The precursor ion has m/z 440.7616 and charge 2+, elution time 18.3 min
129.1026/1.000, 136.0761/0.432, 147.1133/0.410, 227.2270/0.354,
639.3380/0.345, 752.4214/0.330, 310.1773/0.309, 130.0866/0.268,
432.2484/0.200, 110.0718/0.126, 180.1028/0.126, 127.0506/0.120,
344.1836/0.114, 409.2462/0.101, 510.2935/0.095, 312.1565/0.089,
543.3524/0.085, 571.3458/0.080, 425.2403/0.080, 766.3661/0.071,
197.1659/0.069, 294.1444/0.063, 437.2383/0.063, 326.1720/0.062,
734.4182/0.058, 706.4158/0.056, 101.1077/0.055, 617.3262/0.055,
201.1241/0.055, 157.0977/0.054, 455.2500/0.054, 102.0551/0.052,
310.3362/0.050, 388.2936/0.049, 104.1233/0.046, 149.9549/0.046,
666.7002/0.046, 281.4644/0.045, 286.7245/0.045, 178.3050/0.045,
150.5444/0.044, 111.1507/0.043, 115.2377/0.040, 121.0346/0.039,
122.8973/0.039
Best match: KLETVYK
Confidence: firm, 99%
Alternatives: none
Modified residues: none
Monoisotopic mass: 879.5066 Da
Protein's organism: Danio rerio
Observed mass: 879.509 Da
Explained peaks: 101.1077 a1, 102.0551 imm. E, 129.1026 y1-H2O, 130.0866 y1-NH3, 136.0761 imm. Y, 147.1133 y1, 201.1241 internal TV, 310.1773 y2, 326.1720 internal LET-H2O, 344.1836 internal LET, 409.2462 y3, 432.2484 precursor-NH3(2+), 455.2500 b4-NH3, 510.2935 y4, 543.3524 a5, 571.3458 b5, 639.3380 y5, 706.4158 a6, 734.4182 b6, 752.4214 y6

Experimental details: Sample from Danio rerio. Proteins were subjected to digestion with trypsin. Fragmentation type: HCD.